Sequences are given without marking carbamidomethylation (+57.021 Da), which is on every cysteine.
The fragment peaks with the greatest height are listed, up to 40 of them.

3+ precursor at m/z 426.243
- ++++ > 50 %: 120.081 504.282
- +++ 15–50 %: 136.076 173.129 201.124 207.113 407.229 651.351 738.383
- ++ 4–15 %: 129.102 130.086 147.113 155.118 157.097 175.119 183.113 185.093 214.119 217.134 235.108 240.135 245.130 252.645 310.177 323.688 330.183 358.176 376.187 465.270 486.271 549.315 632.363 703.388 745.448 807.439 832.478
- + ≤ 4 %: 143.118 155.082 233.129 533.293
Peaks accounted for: 147.11 y1 +K, 533.29 y4 +EKE, 632.36 y5 +V, 745.45 y6 +L, 832.48 y7 +S, 465.27 y8 2+ +P, 235.11 b2 +SF, 129.10 y1-H2O, 130.09 y1-NH3, 330.18 b3-H2O, 207.11 a2, 120.08 F immonium
ID: SFIPSLVEKEK (prob. 0.99)
Mods: none | Elemental formula: C59H97N13O18 | Explained intensity: 36% | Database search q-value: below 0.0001 | Protein: Ribosome biogenesis protein BOP1 (BOP1, Q14137) | Protein positions: 245-255 | Organism: Homo sapiens | Observed mass: 1275.707 Da

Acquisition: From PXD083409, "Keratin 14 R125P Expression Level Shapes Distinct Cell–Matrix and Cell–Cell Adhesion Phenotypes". The analysed material came from Homo sapiens. The sample: material: integrin adhesion complexes from keratinocytes; time: 72 h culture; extract: DTBP-crosslinked integrin adhesion complex isolation, in-gel trypsin digestion. The peptides come from proteins digested with trypsin. Instrument: Q Exactive HF.